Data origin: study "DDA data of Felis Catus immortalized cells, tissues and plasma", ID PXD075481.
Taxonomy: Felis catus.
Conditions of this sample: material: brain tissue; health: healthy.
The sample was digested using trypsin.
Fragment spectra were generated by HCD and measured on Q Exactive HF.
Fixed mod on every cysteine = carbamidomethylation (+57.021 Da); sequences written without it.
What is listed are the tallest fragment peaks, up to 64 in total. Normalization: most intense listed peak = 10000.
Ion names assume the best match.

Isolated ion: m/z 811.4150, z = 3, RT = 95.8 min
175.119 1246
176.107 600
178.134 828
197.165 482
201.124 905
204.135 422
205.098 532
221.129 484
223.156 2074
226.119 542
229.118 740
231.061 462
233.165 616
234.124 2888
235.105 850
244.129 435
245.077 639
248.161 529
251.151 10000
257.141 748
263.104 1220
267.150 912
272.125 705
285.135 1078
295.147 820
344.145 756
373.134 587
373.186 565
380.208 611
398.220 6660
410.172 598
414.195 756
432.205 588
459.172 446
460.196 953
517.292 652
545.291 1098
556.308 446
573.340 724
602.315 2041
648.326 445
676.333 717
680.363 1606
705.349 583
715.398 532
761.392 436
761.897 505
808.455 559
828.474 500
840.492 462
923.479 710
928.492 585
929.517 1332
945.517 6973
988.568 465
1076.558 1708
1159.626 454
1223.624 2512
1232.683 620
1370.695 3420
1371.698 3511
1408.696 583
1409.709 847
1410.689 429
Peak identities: -
Interpretation: not identified
Observed mass: 2431.223 Da